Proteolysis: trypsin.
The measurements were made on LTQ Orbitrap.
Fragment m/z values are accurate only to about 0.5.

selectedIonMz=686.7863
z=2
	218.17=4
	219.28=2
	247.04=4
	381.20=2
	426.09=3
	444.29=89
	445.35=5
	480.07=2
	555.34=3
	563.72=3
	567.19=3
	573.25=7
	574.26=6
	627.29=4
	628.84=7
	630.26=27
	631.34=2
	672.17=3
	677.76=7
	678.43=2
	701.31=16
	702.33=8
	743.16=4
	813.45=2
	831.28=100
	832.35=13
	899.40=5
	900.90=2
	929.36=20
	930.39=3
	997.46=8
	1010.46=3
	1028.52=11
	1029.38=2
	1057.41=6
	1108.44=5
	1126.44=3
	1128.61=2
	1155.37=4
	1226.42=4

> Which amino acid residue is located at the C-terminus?
Lysine, K.

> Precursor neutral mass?
With 1.00728 as the proton mass, (m/z − 1.00728) × 2 = 1371.558 Da.

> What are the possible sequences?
{"VFES[Phospho]EAGEPEAK": "very high, 99%"}

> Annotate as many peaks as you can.
218.17 y(2) | 247.04 b(2) | 426.09 y(4)-H2O | 444.29 y(4) | 563.72 y(10)(2+) | 573.25 y(5) | 574.26 b(5)-H3PO4 | 630.26 y(6) | 631.34 y(6) isotope | 672.17 b(5) | 677.76 precursor-H2O(2+) | 701.31 y(7) | 743.16 b(6) | 813.45 y(8)-NH3 | 831.28 b(8)-H3PO4 | 832.35 b(8)-H3PO4 isotope | 899.40 y(9)-H3PO4 | 929.36 b(8) | 930.39 b(8) isotope | 997.46 y(9) | 1028.52 y(10)-H3PO4 | 1029.38 y(10)-H3PO4 isotope | 1057.41 b(10)-H3PO4 | 1108.44 y(10)-H2O | 1126.44 y(10) | 1128.61 b(11)-H3PO4 | 1155.37 b(10) | 1226.42 b(11)

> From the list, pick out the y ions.
y2, y4, y5, y6, y7, y9 and y10.

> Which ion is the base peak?
Ion b(8)-H3PO4 is the peak at m/z 831.28: the first 8 residues (VFESEAGE), charge 1+ after loss of phosphoric acid.

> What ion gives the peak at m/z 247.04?
m/z 247.04 corresponds to b(2), i.e. the first 2 residues (VF), charge 1+.